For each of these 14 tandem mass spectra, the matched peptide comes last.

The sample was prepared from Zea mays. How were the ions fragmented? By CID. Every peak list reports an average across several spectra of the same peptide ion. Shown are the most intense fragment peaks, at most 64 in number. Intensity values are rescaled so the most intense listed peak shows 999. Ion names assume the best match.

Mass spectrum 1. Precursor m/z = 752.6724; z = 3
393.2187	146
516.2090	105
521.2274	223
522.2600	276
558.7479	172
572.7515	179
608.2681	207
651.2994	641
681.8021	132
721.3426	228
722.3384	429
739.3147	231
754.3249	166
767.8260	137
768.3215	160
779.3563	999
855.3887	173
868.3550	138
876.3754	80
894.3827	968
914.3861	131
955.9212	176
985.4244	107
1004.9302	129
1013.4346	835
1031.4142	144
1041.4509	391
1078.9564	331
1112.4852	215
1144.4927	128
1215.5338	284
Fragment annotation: y3 +FAR = 393.2187, y4 +E = 522.2600, y5 +E = 651.2994, y6 +A = 722.3384, y7 +G = 779.3563, y8 +D = 894.3827, y9 +F = 1041.4509, y9^2 = 521.2274, y10 +A = 1112.4852, y15^2 = 855.3887, y17^2 +NS = 955.9212, y18^2 +D = 1013.4346, y19^2 +M = 1078.9564, b8 = 868.3550, b9 +Y = 1031.4142, b9^2 = 516.2090, b10 +L = 1144.4927, b10^2 = 572.7515, b11 +A = 1215.5338, b11^2 = 608.2681, b12^2 +F = 681.8021, b13^2 +D = 739.3147, b14^2 +G = 767.8260, y8-18 = 876.3754, y18-17^2 = 1004.9302, b14^2 M+1 = 768.3215
Rank 1: VMDNSPHSYLAFDGAEEFAR, very high

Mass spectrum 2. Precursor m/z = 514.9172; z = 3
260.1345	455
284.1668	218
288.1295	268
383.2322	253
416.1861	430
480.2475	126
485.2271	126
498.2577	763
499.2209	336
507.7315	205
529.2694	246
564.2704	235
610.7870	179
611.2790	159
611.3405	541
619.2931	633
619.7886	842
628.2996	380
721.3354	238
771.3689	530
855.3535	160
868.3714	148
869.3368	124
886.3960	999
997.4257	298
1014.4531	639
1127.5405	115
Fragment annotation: y2 +HK = 284.1668, y3 +V = 383.2322, y4 +D = 498.2577, y5 +I = 611.3405, y6 +C[+57.0215] = 771.3689, y7 +D = 886.3960, y8 +Q = 1014.4531, y8^2 = 507.7315, y9 +I = 1127.5405, y9^2 = 564.2704, y10^2 +Q = 628.2996, y11^2 +W = 721.3354, b2 +TW = 288.1295, b3 +Q = 416.1861, b4 +I = 529.2694, y4-18 = 480.2475, y8-17 = 997.4257, y8-17^2 = 499.2209, y10-18^2 = 619.2931, y10-17^2 = 619.7886, a2 = 260.1345, internal QIQD = 485.2271
Rank 1: TWQIQDC[+57.0215]IDVHK, very high

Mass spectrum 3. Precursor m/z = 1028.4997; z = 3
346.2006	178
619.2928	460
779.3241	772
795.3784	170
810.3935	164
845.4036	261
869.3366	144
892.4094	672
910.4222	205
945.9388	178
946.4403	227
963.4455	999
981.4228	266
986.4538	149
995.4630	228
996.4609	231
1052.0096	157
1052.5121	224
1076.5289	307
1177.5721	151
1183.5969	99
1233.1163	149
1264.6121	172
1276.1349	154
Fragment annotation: y3 +AQK = 346.2006, y6 +GSE = 619.2928, y7 +C[+57.0215] = 779.3241, y8 +L = 892.4094, y9 +A = 963.4455, y10 +I = 1076.5289, y11 +T = 1177.5721, y12 +S = 1264.6121, y18^2 = 945.9388, y19^2 +V = 995.4630, y20^2 +L = 1052.0096, y24^2 = 1276.1349, b9 = 981.4228, b17^2 = 910.4222, b23^2 = 1233.1163, y9-17 = 946.4403, y19-18^2 = 986.4538, y20^2 M+1 = 1052.5121
Rank 1: VDASC[+57.0215]STFILVHSSLAMSTIALC[+57.0215]GSEAQK, high

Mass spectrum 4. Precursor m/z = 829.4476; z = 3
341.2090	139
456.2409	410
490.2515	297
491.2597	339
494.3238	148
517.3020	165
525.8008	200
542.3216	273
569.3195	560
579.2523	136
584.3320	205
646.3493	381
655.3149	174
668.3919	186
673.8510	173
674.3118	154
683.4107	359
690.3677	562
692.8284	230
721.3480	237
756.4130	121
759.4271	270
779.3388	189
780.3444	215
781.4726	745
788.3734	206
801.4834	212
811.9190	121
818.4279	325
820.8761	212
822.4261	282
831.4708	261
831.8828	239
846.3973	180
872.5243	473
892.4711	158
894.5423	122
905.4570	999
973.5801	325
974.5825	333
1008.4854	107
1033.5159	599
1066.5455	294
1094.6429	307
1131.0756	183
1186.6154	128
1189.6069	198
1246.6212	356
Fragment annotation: y4 = 490.2515, y6 +SI = 690.3677, y7 +Q = 818.4279, y8 +S = 905.4570, y9 +Q = 1033.5159, y11 +GV = 1189.6069, y12 +G = 1246.6212, b5 = 456.2409, b6 +I = 569.3195, b8 +LV = 781.4726, b9 +L = 894.5423, y15-17^2 = 788.3734
Rank 1: VLDGAILVLC[+57.0215]SVGGVQSQSITVDR, high

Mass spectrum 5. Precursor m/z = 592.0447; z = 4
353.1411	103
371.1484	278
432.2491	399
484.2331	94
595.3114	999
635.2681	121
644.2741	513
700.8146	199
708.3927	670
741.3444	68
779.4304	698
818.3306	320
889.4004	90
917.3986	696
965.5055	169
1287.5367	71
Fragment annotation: y4 = 432.2491, y5 +Y = 595.3114, y6 +I = 708.3927, y7 +A = 779.4304, y8 +W = 965.5055, b7 = 818.3306, b8 +V = 917.3986, b12 = 1287.5367, b12^2 = 644.2741, b13^2 +L = 700.8146, b12-18^2 = 635.2681, a8 = 889.4004, internal PASD = 371.1484, internal PASDL = 484.2331
Rank 1: VHEHEADVPASDLWAIYGSLR, high

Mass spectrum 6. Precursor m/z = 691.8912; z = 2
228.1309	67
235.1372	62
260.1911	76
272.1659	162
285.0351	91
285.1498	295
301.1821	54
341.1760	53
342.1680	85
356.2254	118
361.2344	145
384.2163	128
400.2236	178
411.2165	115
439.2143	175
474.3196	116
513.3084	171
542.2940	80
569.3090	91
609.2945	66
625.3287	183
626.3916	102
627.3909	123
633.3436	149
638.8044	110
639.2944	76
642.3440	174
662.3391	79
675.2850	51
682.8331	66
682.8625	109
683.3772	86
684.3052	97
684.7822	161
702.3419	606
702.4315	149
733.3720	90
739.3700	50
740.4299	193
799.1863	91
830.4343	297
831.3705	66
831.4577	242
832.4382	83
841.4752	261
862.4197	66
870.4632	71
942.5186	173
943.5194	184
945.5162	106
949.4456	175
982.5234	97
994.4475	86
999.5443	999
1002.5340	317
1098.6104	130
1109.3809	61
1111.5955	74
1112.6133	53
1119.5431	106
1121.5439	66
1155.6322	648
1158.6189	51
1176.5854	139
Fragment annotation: y2 +PR = 272.1659, y3 +Q = 400.2236, y4 +L = 513.3084, y5 +I = 626.3916, y6 +N = 740.4299, y7 +T = 841.4752, y8 +T = 942.5186, y9 +G = 999.5443, y10 +V = 1098.6104, y11 +G = 1155.6322, y12^2 +Q = 642.3440, b2 +VQ = 228.1309, b3 +G = 285.1498, b4 +V = 384.2163, b6 +GT = 542.2940, b9 +TNI = 870.4632, b11 +LQ = 1111.5955, y9-17 = 982.5234, y11-18^2 = 569.3090, y12-18^2 = 633.3436, b7-18 = 625.3287, b8-18 = 739.3700, a4 = 356.2254, precursor-18^2 = 682.8625, precursor-17^2 = 683.3772, internal QGVG = 342.1680, y8 M+1 = 943.5194, b11 M+1 = 1112.6133
Rank 1: VQGVGTTNILQPR, very high

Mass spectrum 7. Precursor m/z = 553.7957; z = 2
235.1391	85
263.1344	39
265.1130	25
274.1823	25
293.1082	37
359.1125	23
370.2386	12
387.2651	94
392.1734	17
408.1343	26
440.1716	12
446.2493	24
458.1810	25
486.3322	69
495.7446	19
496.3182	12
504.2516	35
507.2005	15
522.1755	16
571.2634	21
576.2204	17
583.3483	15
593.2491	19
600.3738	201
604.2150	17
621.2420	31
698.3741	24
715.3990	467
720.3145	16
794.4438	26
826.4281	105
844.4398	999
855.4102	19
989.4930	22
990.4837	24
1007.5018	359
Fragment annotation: y2 +VR = 274.1823, y3 +L = 387.2651, y4 +V = 486.3322, y5 +N = 600.3738, y6 +D = 715.3990, y7 +E = 844.4398, y8 +Y = 1007.5018, y8^2 = 504.2516, b2 +VY = 263.1344, b3 +E = 392.1734, b4 +D = 507.2005, b5 +N = 621.2420, b6 +V = 720.3145, y3-17 = 370.2386, y5-17 = 583.3483, y6-17 = 698.3741, y7-18 = 826.4281, y8-18 = 989.4930, y8-17^2 = 495.7446, b5-17 = 604.2150, a2 = 235.1391, a5 = 593.2491, internal YE-28 = 265.1130, internal YE = 293.1082, internal EDN = 359.1125, internal YED = 408.1343, internal EDNV = 458.1810, internal YEDN = 522.1755, y8-18 M+1 = 990.4837
Rank 1: VYEDNVLVR, very high

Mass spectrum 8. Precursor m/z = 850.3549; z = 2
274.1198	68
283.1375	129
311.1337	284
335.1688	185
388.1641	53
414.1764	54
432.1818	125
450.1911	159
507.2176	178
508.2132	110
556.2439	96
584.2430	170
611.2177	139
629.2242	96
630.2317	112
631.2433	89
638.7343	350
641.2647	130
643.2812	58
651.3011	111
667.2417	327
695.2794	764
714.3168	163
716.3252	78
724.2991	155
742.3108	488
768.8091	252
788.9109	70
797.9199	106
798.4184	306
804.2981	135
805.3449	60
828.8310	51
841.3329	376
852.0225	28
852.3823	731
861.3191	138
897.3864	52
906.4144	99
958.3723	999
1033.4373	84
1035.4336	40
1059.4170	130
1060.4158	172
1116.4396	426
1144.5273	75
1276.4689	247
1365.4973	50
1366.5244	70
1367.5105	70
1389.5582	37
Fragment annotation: y3 +GMK = 335.1688, y4 +N[+0.9840] = 450.1911, y5 +G = 507.2176, y6 +C[+57.0215] = 667.2417, y7 +H = 804.2981, y8 +G = 861.3191, y9 +P = 958.3723, y10 +T = 1059.4170, y11 +G = 1116.4396, y12 +C[+57.0215] = 1276.4689, y12^2 = 638.7343, y13 +I = 1389.5582, y13^2 = 695.2794, y14^2 +F = 768.8091, b2 +YF = 311.1337, b4 +IC[+57.0215] = 584.2430, b5 +G = 641.2647, b6 +T = 742.3108, b9 +PGH = 1033.4373, y4-18 = 432.1818, b6-18 = 724.2991, b9-18^2 = 508.2132, a2 = 283.1375, a4 = 556.2439, a6 = 714.3168, precursor-18^2 = 841.3329, internal IC[+57.0215] = 274.1198, y10 M+1 = 1060.4158
Rank 1: YFIC[+57.0215]GTPGHC[+57.0215]GN[+0.9840]GMK, very high

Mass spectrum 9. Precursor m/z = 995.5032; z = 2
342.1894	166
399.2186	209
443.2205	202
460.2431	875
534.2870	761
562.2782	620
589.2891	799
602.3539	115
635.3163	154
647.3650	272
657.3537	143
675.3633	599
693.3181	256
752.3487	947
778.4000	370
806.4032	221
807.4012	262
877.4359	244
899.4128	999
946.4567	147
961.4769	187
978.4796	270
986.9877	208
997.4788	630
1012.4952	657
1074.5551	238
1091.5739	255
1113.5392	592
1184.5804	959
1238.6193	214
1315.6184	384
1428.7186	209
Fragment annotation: y4 = 460.2431, y5 +E = 589.2891, y6 +Y = 752.3487, y7 +F = 899.4128, y8 +L = 1012.4952, y9 +T = 1113.5392, y10 +A = 1184.5804, y11 +M = 1315.6184, y12 +L = 1428.7186, b4 = 399.2186, b5 +Y = 562.2782, b6 +L = 675.3633, b7 +M = 806.4032, b8 +A = 877.4359, b9 +T = 978.4796, b10 +L = 1091.5739, b11 +F = 1238.6193, y4-17 = 443.2205, b6-18 = 657.3537, a5 = 534.2870, a6 = 647.3650, a7 = 778.4000, precursor-17^2 = 986.9877
Rank 1: VLEGYLMATLFYEPSTR, very high

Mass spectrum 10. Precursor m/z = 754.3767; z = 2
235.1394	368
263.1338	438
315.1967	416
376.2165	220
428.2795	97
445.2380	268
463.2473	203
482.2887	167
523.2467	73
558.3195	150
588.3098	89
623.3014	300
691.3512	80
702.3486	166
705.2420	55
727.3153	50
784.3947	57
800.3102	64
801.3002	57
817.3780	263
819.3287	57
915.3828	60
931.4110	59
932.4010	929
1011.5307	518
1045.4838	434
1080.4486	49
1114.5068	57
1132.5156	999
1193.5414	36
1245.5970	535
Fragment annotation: y3 +PAK = 315.1967, y4 +L = 428.2795, y5 +C[+57.0215] = 588.3098, y6 +N = 702.3486, y7 +D = 817.3780, y8 +D = 932.4010, y9 +I = 1045.4838, y9^2 = 523.2467, y10 +S = 1132.5156, y11 +I = 1245.5970, y11^2 = 623.3014, b2 +YV = 263.1338, b3 +I = 376.2165, b4 +S = 463.2473, b6 +ID = 691.3512, b9 +DNC[+57.0215] = 1080.4486, b10 +L = 1193.5414, y8-17 = 915.3828, y10-18 = 1114.5068, b4-18 = 445.2380, b5-18 = 558.3195, a2 = 235.1394
Rank 1: YVISIDDNC[+57.0215]LPAK, very high

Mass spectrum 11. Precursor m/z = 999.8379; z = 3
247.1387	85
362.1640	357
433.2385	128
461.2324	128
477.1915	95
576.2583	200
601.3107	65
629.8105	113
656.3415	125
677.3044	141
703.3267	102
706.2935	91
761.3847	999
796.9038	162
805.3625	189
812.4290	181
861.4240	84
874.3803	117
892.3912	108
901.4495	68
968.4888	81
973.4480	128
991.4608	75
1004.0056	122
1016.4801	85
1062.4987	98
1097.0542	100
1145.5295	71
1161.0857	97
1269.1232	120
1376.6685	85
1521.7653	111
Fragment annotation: y5 = 656.3415, y7 +GV = 812.4290, y13 = 1521.7653, y13^2 = 761.3847, y14^2 +A = 796.9038, y15^2 +E = 861.4240, y17^2 +TL = 968.4888, y18^2 +A = 1004.0056, y20^2 +SV = 1097.0542, y22^2 +GA = 1161.0857, y24^2 +DT = 1269.1232, b2 +VF = 247.1387, b3 +D = 362.1640, b4 +V = 461.2324, b5 +D = 576.2583, b6 +T = 677.3044, b8 +GA = 805.3625, b9 +S = 892.3912, b10 +V = 991.4608, b11 +A = 1062.4987, b9-18 = 874.3803, b10-18 = 973.4480, b12-18 = 1145.5295, a4 = 433.2385, internal FDVD = 477.1915
Rank 1: VFDVDTGASVATLEAPPSEIWGVQFHPK, very high

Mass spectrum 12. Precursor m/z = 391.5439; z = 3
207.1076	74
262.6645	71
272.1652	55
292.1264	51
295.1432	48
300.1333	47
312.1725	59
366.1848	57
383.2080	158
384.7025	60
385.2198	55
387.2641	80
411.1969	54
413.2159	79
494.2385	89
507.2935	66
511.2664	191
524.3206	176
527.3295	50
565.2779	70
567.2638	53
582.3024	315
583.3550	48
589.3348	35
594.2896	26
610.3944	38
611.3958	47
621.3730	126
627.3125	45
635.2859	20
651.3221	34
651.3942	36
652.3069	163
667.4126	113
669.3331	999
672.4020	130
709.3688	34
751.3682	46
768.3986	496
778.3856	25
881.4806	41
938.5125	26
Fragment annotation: y2 +HR = 312.1725, y3 +A = 383.2080, y4 +Q = 511.2664, y5 +A = 582.3024, y6 +S = 669.3331, y7 +V = 768.3986, y7^2 = 384.7025, y8 +L = 881.4806, y9 +G = 938.5125, b3 +YAG = 292.1264, y2-17 = 295.1432, y3-17 = 366.1848, y4-17 = 494.2385, y5-17 = 565.2779, y6-18 = 651.3221, y6-17 = 652.3069, y7-17 = 751.3682, a2 = 207.1076
Rank 1: YAGLVSAQAHR, very high

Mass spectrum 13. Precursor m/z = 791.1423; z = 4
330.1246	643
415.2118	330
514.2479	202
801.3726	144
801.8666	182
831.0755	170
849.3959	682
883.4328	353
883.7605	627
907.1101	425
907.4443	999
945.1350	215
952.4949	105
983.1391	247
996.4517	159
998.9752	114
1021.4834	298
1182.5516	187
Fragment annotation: y9 = 996.4517, y11 +SV = 1182.5516, y16^2 = 849.3959, y18^2 +WL = 998.9752, y25^3 = 883.4328, y26^3 +A = 907.1101, y28^3 +DI = 983.1391, y29^3 +D = 1021.4834, b3 +VDD = 330.1246, b5 +IA = 514.2479, b27^3 = 945.1350, y25^3 M+1 = 883.7605, y26^3 M+1 = 907.4443
Rank 1: VDDIASAGVTHVWLPPPSHSVSTQGYMPGR, high

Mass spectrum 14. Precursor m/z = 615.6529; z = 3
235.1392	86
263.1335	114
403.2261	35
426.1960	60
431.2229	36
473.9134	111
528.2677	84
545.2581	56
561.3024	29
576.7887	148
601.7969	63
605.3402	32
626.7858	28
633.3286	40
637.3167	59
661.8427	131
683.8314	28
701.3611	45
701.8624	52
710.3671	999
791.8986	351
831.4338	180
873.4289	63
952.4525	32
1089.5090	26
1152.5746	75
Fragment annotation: y5 = 605.3402, y7 +PE = 831.4338, y9^2 +SH = 528.2677, y10 +P = 1152.5746, y10^2 = 576.7887, y11^2 +L = 633.3286, y12^2 +G = 661.8427, y13^2 +P = 710.3671, y13^3 = 473.9134, y14^2 +Y = 791.8986, y15^2 +Y = 873.4289, b2 +VY = 263.1335, b3 +Y = 426.1960, y13-18^2 = 701.3611, a2 = 235.1392, internal YPGL = 431.2229, y13-18^2 M+1 = 701.8624
Rank 1: VYYPGLPSHPEHHIAK, very high